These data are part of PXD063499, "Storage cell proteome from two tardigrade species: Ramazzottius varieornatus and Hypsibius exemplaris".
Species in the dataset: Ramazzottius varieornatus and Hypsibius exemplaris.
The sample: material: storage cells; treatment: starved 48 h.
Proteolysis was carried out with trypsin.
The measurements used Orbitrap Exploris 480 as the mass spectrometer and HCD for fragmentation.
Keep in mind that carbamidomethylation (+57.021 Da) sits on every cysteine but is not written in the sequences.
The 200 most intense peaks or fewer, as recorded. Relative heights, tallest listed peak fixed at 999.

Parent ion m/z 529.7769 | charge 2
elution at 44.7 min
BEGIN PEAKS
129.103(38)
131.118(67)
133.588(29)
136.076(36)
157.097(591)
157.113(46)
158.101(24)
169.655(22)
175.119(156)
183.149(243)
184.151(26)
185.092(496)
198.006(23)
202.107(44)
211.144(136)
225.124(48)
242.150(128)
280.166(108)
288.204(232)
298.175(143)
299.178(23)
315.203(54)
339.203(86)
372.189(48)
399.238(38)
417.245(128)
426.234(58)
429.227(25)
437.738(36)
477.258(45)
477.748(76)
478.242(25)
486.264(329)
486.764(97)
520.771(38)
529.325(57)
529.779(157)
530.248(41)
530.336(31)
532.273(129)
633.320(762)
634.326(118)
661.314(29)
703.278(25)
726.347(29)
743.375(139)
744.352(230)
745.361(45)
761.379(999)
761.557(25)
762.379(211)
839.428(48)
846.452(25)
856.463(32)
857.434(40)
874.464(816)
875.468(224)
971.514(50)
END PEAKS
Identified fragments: 157.097 -> a2, 158.101 -> a2 M+1, 175.119 -> y1, 183.149 -> internal-PL-CO, 184.151 -> internal-PL-CO M+1, 185.092 -> b2, 211.144 -> internal-PL, 242.150 -> internal-LQ, 280.166 -> b3-H2O, 288.204 -> y2, 298.175 -> b3, 299.178 -> b3 M+1, 339.203 -> internal-PLQ, 372.189 -> y6-H2O^2, 399.238 -> y3-H2O, 417.245 -> y3, 426.234 -> b4, 429.227 -> y7-NH3^2, 437.738 -> y7^2, 477.258 -> y8-H2O^2, 477.748 -> y8-NH3^2, 486.264 -> y8^2, 486.764 -> y8^2 M+1, 520.771 -> precursor-H2O^2, 529.779 -> precursor^2, 532.273 -> y4, 633.320 -> y5, 634.326 -> y5 M+1, 743.375 -> y6-H2O, 744.352 -> y6-NH3, 745.361 -> y6-NH3 M+1, 761.379 -> y6, 762.379 -> y6 M+1, 857.434 -> y7-NH3, 874.464 -> y7, 875.468 -> y7 M+1, 971.514 -> y8
Candidate sequences: {"SPLQTDEIR": "99%"}
Chemical formula: C44H75N13O17; Error: -1.1 ppm; Explained intensity: 90%; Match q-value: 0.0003; Observed mass: 1057.539 Da